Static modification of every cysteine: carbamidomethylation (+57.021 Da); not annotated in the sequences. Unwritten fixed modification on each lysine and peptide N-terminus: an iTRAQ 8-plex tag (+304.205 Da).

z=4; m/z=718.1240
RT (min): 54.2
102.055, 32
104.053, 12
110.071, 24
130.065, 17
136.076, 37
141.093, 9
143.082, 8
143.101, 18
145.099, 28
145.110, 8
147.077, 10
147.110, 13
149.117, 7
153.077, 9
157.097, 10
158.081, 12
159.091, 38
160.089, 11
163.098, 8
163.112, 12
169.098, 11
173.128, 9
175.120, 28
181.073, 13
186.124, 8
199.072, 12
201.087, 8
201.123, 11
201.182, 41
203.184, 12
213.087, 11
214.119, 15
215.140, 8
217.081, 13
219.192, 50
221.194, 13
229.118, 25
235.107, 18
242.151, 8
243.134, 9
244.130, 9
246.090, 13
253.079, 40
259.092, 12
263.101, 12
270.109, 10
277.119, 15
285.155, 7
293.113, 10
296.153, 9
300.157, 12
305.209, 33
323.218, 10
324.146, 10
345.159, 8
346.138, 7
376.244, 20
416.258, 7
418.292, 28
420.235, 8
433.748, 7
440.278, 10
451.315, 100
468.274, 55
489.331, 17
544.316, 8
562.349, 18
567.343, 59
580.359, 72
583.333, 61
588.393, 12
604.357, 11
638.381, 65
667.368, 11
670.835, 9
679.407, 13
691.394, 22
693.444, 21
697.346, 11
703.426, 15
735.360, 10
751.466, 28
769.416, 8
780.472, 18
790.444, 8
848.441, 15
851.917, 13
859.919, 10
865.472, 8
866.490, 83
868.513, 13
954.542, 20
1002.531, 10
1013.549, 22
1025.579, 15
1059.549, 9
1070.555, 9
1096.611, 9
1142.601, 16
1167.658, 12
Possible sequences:
* YVALDFESEMNVAAASSSLEK - 99%
Precursor error: -0.3 ppm
Explained intensity: 41%
Backbone bonds with an ion: 15 of 20
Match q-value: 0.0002
Cleavage: one end was not made by the enzyme
Peak assignments: 102.055 [imm(E)] | 104.053 [imm(M)] | 136.076 [imm(Y)] | 214.119 [internal AAA] | 242.151 [internal VAA] | 285.155 [internal NVA] | 300.157 [internal ALD] | 345.159 [internal MNV] | 440.278 [a1] | 451.315 [y1] | 468.274 [b1] | 562.349 [y2-H2O] | 567.343 [b2] | 580.359 [y2] | 638.381 [b3] | 693.444 [y3] | 751.466 [b4] | 780.472 [y4] | 866.490 [b5] | 954.542 [y6] | 1013.549 [b6] | 1025.579 [y7] | 1096.611 [y8] | 1142.601 [b7] | 1167.658 [y9]

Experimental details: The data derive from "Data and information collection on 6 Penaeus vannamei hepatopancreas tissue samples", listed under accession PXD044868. Organism of origin: Penaeus vannamei. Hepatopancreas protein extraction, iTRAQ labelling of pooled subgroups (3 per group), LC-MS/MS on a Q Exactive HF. Sample details: material: hepatopancreas; treatment: white spot syndrome virus infection; time: 12 h post infection. Proteolysis: trypsin. Source instrument: Q Exactive HF.